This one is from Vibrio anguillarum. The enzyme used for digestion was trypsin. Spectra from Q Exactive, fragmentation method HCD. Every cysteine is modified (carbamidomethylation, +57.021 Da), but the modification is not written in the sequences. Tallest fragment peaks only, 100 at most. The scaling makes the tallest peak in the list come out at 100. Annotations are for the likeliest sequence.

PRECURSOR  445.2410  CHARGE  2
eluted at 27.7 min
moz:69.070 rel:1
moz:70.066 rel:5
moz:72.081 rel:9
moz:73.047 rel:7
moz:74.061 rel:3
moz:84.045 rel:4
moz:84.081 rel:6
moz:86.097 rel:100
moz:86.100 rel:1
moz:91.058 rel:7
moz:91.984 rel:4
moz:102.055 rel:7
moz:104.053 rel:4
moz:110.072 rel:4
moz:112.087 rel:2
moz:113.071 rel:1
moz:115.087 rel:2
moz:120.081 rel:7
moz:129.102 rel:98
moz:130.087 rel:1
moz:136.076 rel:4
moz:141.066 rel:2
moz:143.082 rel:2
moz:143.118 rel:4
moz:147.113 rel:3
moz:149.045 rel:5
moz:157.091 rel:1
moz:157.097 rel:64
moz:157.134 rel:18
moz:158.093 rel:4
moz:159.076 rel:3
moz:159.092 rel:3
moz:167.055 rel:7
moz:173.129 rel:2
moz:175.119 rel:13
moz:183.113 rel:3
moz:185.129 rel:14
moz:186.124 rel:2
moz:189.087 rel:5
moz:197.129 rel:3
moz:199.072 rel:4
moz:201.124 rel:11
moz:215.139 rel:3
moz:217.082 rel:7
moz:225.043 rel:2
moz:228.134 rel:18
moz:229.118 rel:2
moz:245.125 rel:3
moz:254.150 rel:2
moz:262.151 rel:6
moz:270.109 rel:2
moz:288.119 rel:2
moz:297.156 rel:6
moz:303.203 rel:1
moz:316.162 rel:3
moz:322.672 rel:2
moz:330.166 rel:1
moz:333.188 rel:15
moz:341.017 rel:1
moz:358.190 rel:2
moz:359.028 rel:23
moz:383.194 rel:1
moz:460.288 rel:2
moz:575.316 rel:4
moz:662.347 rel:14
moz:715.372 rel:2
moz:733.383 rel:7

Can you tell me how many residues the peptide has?
8 residues in total.

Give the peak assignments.
84.045 -> immonium E-H2O; 86.097 -> immonium L/I; 102.055 -> immonium E; 112.087 -> immonium R-NH3; 129.102 -> a1; 141.066 -> int(AS-H2O); 157.097 -> b1; 157.134 -> int(IA-CO); 158.093 -> y1-NH3; 159.076 -> int(AS); 175.119 -> y1; 185.129 -> int(IA); 189.087 -> int(SE-CO); 199.072 -> int(SE-H2O); 217.082 -> int(SE); 228.134 -> b2; 245.125 -> y2-NH3; 262.151 -> y2; 270.109 -> int(ASE-H2O); 288.119 -> int(ASE); 297.156 -> b3-H2O; 316.162 -> y3-NH3; 322.672 -> y6-H2O^2+; 330.166 -> int(SEI); 333.188 -> y3; 358.190 -> y7-H2O^2+; 575.316 -> y5; 662.347 -> y6; 733.383 -> y7

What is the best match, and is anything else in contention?
[Carbamyl]-LASEIASR
P(correct): 90%
Other possibilities: none in contention

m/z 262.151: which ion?
What appears at m/z 262.151 is y2, namely the last 2 residues (SR), charge 1+.

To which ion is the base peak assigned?
m/z 86.097 is identified as immonium L/I, representing the immonium ion of leucine or isoleucine.

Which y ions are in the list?
y1, y2, y3, y5, y6 and y7.